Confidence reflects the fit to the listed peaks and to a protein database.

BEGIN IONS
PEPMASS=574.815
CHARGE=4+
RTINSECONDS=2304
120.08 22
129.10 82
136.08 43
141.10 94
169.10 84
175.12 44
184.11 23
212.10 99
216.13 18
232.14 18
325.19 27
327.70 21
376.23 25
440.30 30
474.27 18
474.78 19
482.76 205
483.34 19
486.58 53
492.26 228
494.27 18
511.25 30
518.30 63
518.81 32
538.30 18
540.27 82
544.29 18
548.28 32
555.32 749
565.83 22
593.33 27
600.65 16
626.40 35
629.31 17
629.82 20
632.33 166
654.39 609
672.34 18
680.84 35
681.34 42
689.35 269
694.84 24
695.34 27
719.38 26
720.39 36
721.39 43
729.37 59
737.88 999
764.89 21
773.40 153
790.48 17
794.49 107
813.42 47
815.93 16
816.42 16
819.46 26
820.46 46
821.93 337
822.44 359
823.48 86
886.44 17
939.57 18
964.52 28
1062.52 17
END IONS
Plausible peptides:
1) RLGLDVPAPNLADWQRYVGR: confident, 99%
PTMs: none; Calculated mass: 2295.2236 Da; Matched intensity: 78%; Bond coverage: 12 of 19; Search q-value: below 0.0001; Source protein: CTP synthase (pyrG, B2ULX0); Residues: 264-283; Order not fixed by the main ion series: R1-L4, L11-A12, W14-R16, Y17-V18
Fragment annotation: 175.12 = y1 +R, 232.14 = y2 +G, 494.27 = y4 +YV, 964.52 = y7 +WQR, 482.76 = y7++, 540.27 = y8++ +D, 632.33 = y10++ +LA, 689.35 = y11++ +N, 737.88 = y12++ +P, 492.26 = y12+++, 773.40 = y13++ +A, 821.93 = y14++ +P, 548.28 = y14+++, 440.30 = b4, 555.32 = b5 +D, 654.39 = b6 +V, 327.70 = b6++, 376.23 = b7++ +P, 680.84 = y11-NH3++, 729.37 = y12-NH3++, 764.89 = y13-NH3++, 813.42 = y14-NH3++, 538.30 = b5-NH3, 626.40 = a6, 141.10 = int. PA-CO, 169.10 = int. PA, 184.11 = int. PN-CO, 212.10 = int. PN, 325.19 = int. PNL, 511.25 = int. PNLAD, 136.08 = immonium Y, 681.34 = y11-NH3++ 13C

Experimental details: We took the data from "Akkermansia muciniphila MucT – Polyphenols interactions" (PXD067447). Source organism: Akkermansia muciniphila ATCC BAA-835. Experimental condition: strain: MucT (ATCC BAA-835); material: cells; medium: basal medium; treatment: vehicle control; time: 12 h. Enzyme: trypsin. Acquisition: HCD on Orbitrap Exploris 480.